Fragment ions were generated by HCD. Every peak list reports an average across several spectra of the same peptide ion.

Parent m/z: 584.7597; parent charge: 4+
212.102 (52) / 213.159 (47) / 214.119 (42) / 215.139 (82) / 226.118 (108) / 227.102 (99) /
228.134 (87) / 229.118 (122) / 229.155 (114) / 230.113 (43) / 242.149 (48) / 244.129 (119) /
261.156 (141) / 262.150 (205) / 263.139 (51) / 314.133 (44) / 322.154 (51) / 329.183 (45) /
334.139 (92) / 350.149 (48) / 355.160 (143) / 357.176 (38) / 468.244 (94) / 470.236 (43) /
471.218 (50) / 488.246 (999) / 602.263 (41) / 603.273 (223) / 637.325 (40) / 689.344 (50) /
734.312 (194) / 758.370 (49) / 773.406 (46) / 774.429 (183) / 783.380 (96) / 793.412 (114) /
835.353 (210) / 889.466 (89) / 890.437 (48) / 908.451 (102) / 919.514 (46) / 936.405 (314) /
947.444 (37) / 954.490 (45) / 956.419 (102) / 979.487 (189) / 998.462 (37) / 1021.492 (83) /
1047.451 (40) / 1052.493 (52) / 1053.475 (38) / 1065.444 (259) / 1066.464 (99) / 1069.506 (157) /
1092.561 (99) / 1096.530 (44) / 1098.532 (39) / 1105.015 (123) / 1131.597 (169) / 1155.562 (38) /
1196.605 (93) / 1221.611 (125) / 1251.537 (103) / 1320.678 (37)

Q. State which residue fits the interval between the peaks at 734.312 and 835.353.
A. Gap 101.041: threonine (T), residue mass 101.048.

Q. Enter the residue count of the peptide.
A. Length: 20 residues.

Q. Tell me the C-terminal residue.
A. That is arginine (R).

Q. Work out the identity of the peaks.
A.
262.150	y2 +SR
488.246	y4 +PE
603.273	y5 +D
734.312	y6 +M
835.353	y7 +T
936.405	y8 +T
1065.444	y9 +E
228.134	b3 +GLG
357.176	b4 +E
602.263	b6 +MN
956.419	b9 +PEQ
1069.506	b10 +L
470.236	y4-H2O
471.218	y4-NH3
1047.451	y9-H2O
329.183	a4
212.102	NP internal
227.102	PE internal
242.149	QL internal
314.133	PES internal
334.139	TTM internal
355.160	PEQ internal
468.244	PEQL internal
1066.464	y9 M+1

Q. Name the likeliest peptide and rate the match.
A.
1) GLGEMNPEQLW(ox)ETTMDPESR	highly likely, 95%